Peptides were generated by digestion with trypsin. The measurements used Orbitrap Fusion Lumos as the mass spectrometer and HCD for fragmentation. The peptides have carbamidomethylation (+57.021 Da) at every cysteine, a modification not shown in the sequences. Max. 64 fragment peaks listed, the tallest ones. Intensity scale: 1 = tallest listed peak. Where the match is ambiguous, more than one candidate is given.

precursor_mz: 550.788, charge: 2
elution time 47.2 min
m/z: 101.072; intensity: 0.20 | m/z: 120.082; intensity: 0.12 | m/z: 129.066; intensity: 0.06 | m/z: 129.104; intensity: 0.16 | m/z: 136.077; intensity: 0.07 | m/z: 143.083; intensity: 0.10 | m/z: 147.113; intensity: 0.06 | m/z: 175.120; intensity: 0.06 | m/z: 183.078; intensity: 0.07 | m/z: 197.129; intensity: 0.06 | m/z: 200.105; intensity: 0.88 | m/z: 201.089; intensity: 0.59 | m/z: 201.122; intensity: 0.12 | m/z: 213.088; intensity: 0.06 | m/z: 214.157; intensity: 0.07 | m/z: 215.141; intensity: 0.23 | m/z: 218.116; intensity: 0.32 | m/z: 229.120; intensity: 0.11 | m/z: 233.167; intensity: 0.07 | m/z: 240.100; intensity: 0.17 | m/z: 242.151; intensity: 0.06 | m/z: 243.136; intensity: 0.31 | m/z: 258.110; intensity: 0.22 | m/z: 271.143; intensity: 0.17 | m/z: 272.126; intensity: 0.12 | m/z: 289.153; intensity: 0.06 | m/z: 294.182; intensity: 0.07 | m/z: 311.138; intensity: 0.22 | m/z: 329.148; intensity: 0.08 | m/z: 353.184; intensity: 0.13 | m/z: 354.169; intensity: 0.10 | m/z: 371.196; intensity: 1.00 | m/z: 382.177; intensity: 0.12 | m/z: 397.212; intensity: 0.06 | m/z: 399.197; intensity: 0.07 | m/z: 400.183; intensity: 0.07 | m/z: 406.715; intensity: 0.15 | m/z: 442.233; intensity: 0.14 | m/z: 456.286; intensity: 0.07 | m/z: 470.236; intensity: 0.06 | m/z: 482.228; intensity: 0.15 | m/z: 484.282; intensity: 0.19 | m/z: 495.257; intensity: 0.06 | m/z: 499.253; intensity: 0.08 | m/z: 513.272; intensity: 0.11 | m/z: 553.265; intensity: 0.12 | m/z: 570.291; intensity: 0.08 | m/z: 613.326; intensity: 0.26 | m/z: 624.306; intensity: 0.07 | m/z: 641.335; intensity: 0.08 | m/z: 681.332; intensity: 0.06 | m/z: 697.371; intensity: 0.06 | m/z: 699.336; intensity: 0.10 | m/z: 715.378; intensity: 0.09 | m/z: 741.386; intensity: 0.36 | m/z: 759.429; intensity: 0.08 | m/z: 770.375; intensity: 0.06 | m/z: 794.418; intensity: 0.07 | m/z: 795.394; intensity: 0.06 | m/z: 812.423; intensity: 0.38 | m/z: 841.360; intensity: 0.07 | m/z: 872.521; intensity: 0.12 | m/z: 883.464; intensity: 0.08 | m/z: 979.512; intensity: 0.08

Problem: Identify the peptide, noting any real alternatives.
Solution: LEQIEQAAQA (confidence 0.99)

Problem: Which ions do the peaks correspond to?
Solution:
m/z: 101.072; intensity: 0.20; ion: imm Q | m/z: 120.082; intensity: 0.12; ion: n/a | m/z: 129.066; intensity: 0.06; ion: n/a | m/z: 129.104; intensity: 0.16; ion: n/a | m/z: 136.077; intensity: 0.07; ion: n/a | m/z: 143.083; intensity: 0.10; ion: internal AA | m/z: 147.113; intensity: 0.06; ion: n/a | m/z: 175.120; intensity: 0.06; ion: n/a | m/z: 183.078; intensity: 0.07; ion: n/a | m/z: 197.129; intensity: 0.06; ion: n/a | m/z: 200.105; intensity: 0.88; ion: y2-H2O | m/z: 201.089; intensity: 0.59; ion: y2-NH3 | m/z: 201.122; intensity: 0.12; ion: n/a | m/z: 213.088; intensity: 0.06; ion: n/a | m/z: 214.157; intensity: 0.07; ion: internal QI-CO | m/z: 215.141; intensity: 0.23; ion: a2 | m/z: 218.116; intensity: 0.32; ion: y2 | m/z: 229.120; intensity: 0.11; ion: n/a | m/z: 233.167; intensity: 0.07; ion: n/a | m/z: 240.100; intensity: 0.17; ion: internal EQ-H2O | m/z: 242.151; intensity: 0.06; ion: internal QI | m/z: 243.136; intensity: 0.31; ion: b2 | m/z: 258.110; intensity: 0.22; ion: internal EQ | m/z: 271.143; intensity: 0.17; ion: y3-H2O | m/z: 272.126; intensity: 0.12; ion: y3-NH3 | m/z: 289.153; intensity: 0.06; ion: y3 | m/z: 294.182; intensity: 0.07; ion: n/a | m/z: 311.138; intensity: 0.22; ion: internal EQA-H2O | m/z: 329.148; intensity: 0.08; ion: internal EQA | m/z: 353.184; intensity: 0.13; ion: b3-H2O | m/z: 354.169; intensity: 0.10; ion: b3-NH3 | m/z: 371.196; intensity: 1.00; ion: b3 | m/z: 382.177; intensity: 0.12; ion: n/a | m/z: 397.212; intensity: 0.06; ion: n/a | m/z: 399.197; intensity: 0.07; ion: n/a | m/z: 400.183; intensity: 0.07; ion: n/a | m/z: 406.715; intensity: 0.15; ion: n/a | m/z: 442.233; intensity: 0.14; ion: internal IEQA | m/z: 456.286; intensity: 0.07; ion: a4 | m/z: 470.236; intensity: 0.06; ion: n/a | m/z: 482.228; intensity: 0.15; ion: n/a | m/z: 484.282; intensity: 0.19; ion: b4 | m/z: 495.257; intensity: 0.06; ion: n/a | m/z: 499.253; intensity: 0.08; ion: internal QIEQ | m/z: 513.272; intensity: 0.11; ion: n/a | m/z: 553.265; intensity: 0.12; ion: n/a | m/z: 570.291; intensity: 0.08; ion: n/a | m/z: 613.326; intensity: 0.26; ion: b5 | m/z: 624.306; intensity: 0.07; ion: n/a | m/z: 641.335; intensity: 0.08; ion: n/a | m/z: 681.332; intensity: 0.06; ion: n/a | m/z: 697.371; intensity: 0.06; ion: n/a | m/z: 699.336; intensity: 0.10; ion: n/a | m/z: 715.378; intensity: 0.09; ion: n/a | m/z: 741.386; intensity: 0.36; ion: b6 | m/z: 759.429; intensity: 0.08; ion: n/a | m/z: 770.375; intensity: 0.06; ion: n/a | m/z: 794.418; intensity: 0.07; ion: b7-H2O | m/z: 795.394; intensity: 0.06; ion: b7-NH3 | m/z: 812.423; intensity: 0.38; ion: b7 | m/z: 841.360; intensity: 0.07; ion: n/a | m/z: 872.521; intensity: 0.12; ion: n/a | m/z: 883.464; intensity: 0.08; ion: b8 | m/z: 979.512; intensity: 0.08; ion: n/a

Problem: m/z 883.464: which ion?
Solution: m/z 883.464 is identified as b8, representing the first 8 residues (LEQIEQAA), charge 1+.

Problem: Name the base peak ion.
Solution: The ion observed at m/z 371.196 is b3. It represents the first 3 residues (LEQ), charge 1+.

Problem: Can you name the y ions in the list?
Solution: y2 and y3.

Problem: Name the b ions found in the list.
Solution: b2, b3, b4, b5, b6, b7 and b8.